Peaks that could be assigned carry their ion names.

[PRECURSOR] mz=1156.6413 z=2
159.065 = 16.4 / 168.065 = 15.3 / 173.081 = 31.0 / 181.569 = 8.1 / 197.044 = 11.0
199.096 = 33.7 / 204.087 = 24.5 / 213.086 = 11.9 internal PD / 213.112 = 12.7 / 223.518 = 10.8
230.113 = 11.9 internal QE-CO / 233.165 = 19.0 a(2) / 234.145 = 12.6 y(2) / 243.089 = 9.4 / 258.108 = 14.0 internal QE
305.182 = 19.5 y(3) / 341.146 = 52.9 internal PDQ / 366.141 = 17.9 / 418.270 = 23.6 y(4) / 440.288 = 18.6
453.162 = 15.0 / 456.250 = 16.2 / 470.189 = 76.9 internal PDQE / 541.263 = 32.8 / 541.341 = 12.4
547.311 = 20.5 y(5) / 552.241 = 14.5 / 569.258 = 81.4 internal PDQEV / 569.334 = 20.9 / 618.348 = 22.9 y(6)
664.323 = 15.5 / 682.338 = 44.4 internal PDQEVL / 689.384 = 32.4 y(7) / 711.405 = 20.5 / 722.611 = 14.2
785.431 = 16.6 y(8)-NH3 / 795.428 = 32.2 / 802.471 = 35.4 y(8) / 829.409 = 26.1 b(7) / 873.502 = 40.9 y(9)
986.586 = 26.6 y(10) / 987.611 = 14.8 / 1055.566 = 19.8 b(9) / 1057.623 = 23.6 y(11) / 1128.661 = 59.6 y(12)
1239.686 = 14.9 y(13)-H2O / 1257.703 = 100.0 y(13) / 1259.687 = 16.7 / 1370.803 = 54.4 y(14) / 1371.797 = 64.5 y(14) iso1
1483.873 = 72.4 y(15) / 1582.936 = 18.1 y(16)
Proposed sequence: IFPDQEVLLEAALALAAEIASK
Match confidence: 99%
PTMs: none
Monoisotopic mass: 2311.2675 Da
Matched intensity: 70%
Neutral mass: 2311.268 Da
Order taken from the database: I1-E6, S21-K22

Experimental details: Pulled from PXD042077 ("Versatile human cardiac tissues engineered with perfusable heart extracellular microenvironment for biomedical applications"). This sample is of Sus scrofa domesticus origin. Sample conditions: material: decellularized heart extracellular matrix hydrogel. The proteins were cleaved with trypsin. Setup: Q Exactive HF, HCD.